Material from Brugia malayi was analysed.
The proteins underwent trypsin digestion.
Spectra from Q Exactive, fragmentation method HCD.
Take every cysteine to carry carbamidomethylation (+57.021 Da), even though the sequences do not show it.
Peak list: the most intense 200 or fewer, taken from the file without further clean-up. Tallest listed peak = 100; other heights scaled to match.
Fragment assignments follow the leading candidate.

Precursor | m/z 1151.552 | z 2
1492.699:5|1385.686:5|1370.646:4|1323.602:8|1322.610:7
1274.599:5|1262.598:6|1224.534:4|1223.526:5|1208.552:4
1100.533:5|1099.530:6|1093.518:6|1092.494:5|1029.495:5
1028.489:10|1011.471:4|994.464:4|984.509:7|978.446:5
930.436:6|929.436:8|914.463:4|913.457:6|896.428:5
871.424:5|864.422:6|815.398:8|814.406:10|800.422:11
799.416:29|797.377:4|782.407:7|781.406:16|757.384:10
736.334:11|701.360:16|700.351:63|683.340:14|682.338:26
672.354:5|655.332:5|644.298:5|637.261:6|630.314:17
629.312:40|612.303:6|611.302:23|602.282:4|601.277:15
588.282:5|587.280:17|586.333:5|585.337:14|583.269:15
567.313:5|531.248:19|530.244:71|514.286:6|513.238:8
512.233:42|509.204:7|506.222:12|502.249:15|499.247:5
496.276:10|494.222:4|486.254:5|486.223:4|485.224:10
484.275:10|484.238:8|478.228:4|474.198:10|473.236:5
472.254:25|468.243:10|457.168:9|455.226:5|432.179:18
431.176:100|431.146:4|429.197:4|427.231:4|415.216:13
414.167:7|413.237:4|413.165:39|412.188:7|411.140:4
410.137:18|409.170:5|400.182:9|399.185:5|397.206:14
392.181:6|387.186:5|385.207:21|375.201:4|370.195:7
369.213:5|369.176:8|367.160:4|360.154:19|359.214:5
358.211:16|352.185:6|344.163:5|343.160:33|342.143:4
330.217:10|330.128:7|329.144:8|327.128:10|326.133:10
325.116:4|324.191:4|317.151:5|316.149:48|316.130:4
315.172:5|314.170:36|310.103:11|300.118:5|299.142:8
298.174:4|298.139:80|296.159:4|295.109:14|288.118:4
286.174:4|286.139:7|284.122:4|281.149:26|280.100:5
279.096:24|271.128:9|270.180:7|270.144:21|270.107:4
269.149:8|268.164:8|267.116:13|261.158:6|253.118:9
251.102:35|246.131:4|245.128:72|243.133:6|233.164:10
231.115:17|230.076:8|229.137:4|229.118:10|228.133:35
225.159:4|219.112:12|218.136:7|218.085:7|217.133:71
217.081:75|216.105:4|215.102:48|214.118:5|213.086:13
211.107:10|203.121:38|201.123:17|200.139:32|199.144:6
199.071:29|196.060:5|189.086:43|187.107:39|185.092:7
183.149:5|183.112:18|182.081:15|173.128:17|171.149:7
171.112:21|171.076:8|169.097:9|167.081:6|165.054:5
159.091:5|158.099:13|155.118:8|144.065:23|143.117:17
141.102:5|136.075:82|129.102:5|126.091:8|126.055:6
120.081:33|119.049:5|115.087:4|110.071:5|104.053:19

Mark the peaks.
y1 +Y = 182.081, y2 +V = 281.149, y3 +M = 412.188, y10 = 1274.599, b2 +DT = 217.081, b3 +V = 316.149, b4 +D = 431.176, b5 +V = 530.244, b6 +V = 629.312, b7 +A = 700.351, b8 +V = 799.416, b9 +N = 913.457, b10 +D = 1028.489, b13 +PFI = 1385.686, b2-H2O = 199.071, b3-H2O = 298.139, b4-H2O = 413.165, b5-H2O = 512.233, b6-H2O = 611.302, b7-H2O = 682.338, b8-H2O = 781.406, b9-NH3 = 896.428, a2 = 189.086, a5 = 502.249, a7 = 672.354, internal VA-CO = 143.117, internal VA = 171.112, internal VV-CO = 171.149, internal TV-CO = 173.128, internal TV-H2O = 183.112, internal DP-CO = 185.092, internal VD-CO = 187.107, internal VV = 199.144, internal IN-CO = 200.139, internal TV = 201.123, internal MV-CO = 203.121, internal DP = 213.086, internal VN = 214.118, internal VD = 215.102, internal PF-CO = 217.133, internal IN = 228.133, internal ID = 229.118, internal ND = 230.076, internal MV = 231.115, internal FI-CO = 233.164, internal PF = 245.128, internal DY-CO = 251.102, internal FI = 261.158, internal YM-CO = 267.116, internal VVA = 270.180, internal DY = 279.096, internal YM = 295.109, internal VDV = 314.170, internal NDP = 327.128, internal VND = 329.144, internal NID = 343.160, internal PFI = 358.211, internal DPF = 360.154, internal FIN = 375.201, internal DVVA = 385.207, internal IDY = 392.181, internal AVND = 400.182, internal DYM = 410.137, internal VDVV = 413.237, internal TVDV = 415.216, internal PFIN = 472.254, internal DPFI = 473.236, internal NDPF = 474.198, internal NIDY = 506.222, internal DYMV = 509.204, internal PFINI = 585.337, immonium M = 104.053, immonium F = 120.081, immonium Y = 136.075, internal VD M+1 = 216.105, b2 M+1 = 218.085, internal PF-CO M+1 = 218.136, internal IN M+1 = 229.137, internal PF M+1 = 246.131, internal DY M+1 = 280.100, b3-H2O M+1 = 299.142, internal VDV M+1 = 315.172, b3 M+1 = 317.151, internal NID M+1 = 344.163, internal PFI M+1 = 359.214, internal DYM M+1 = 411.140, b4-H2O M+1 = 414.167, b4 M+1 = 432.179, b5-H2O M+1 = 513.238, b5 M+1 = 531.248, b6-H2O M+1 = 612.303, b6 M+1 = 630.314, b7-H2O M+1 = 683.340, b7 M+1 = 701.360, b8-H2O M+1 = 782.407, b8 M+1 = 800.422, b9 M+1 = 914.463, b10 M+1 = 1029.495

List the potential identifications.
DTVDVVAVNDPFINIDYMVY - very high, 99%

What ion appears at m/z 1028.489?
At m/z 1028.489: b10, corresponding to the first 10 residues (DTVDVVAVND), charge 1+.

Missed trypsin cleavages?
Zero.

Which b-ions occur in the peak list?
b2, b3, b4, b5, b6, b7, b8, b9, b10 and b13.

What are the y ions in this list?
y1, y2, y3 and y10.